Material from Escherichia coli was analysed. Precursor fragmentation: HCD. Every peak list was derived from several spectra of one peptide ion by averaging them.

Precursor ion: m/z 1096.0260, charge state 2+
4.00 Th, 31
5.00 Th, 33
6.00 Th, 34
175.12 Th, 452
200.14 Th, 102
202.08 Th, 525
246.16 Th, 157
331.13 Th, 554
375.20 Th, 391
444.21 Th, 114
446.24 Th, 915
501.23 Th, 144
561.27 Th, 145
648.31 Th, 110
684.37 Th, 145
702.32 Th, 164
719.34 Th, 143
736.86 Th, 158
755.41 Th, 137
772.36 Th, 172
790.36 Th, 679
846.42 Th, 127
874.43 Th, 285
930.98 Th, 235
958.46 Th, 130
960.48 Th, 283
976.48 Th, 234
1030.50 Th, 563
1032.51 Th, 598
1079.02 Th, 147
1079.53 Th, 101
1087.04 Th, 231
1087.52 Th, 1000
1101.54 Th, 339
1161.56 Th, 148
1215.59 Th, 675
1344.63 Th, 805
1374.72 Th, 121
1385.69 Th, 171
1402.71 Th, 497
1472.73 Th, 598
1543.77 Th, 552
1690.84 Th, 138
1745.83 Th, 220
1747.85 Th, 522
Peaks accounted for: y1+ +R (175.12), y3+ +AE (375.20), y4+ +A (446.24), y5+ +D (561.27), y10+ (1030.50), y11+ +A (1101.54), y12+ +N (1215.59), y13+ +E (1344.63), y14+ +K (1472.73), y14++ (736.86), y15+ +A (1543.77), y16+ +F (1690.84), y17+ +G (1747.85), y17++ (874.43), y18++ +I (930.98), b2+ +NS (202.08), b3+ +E (331.13), b4+ +I (444.21), b5+ +G (501.23), b6+ +F (648.31), b7+ +A (719.34), b9+ +KE (976.48), b11+ +NA (1161.56), b14+ +AGI (1402.71), b17+ +PMD (1745.83), b7-NH3+ (702.32), b9-H2O+ (958.46), b14-NH3+ (1385.69), a14+ (1374.72), precursor-H2O++ (1087.04), precursor-NH3++ (1087.52), int AK (200.14)
Call: NSEIGFAKENAAGIPMDAAER (confident)
Mods: none
Elemental formula: C92H147N27O33S
Calculated monoisotopic mass: 2190.0375 Da
Explained intensity: 81%
Bond coverage: 15 of 20
Taxon: Escherichia coli
Residues whose order the peaks leave open: N1-S2, A12-I14, P15-M16, A19-E20